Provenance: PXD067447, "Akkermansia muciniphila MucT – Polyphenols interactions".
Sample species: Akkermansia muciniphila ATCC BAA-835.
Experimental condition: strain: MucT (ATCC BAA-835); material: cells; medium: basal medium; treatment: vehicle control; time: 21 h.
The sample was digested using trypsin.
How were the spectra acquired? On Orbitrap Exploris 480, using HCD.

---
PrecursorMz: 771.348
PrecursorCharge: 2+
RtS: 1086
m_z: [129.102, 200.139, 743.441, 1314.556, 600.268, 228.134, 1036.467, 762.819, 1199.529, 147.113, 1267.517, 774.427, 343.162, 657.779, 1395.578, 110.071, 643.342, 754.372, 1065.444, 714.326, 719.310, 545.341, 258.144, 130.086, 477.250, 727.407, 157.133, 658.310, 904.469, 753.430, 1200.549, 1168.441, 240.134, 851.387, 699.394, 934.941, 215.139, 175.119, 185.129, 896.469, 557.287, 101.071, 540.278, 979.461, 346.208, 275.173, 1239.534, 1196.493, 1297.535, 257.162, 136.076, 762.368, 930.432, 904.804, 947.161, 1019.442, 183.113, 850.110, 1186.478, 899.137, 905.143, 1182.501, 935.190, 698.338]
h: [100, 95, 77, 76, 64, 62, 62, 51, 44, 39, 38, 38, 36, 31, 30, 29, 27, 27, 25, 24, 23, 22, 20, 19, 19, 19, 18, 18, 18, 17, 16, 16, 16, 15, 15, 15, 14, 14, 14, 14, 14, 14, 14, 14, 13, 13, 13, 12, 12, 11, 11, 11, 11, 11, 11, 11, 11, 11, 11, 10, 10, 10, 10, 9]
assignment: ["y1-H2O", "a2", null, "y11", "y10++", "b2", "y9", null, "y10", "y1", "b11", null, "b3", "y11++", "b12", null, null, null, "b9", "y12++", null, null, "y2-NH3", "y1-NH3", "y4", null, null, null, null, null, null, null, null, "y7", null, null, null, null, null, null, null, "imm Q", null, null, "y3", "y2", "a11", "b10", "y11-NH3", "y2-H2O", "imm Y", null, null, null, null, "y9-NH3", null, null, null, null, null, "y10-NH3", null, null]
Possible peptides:
#1 NLDYGQCRDMAQK, probability 0.99
Modifications: none
Calculated monoisotopic mass: 1540.6762 Da
Matched intensity: 58%
Bonds covered: 9 of 12
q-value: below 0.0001
Protein: Phosphoenolpyruvate-protein phosphotransferase (Amuc_1756, B2UML8)
Organism: Akkermansia muciniphila
Neutral mass: 1540.681 Da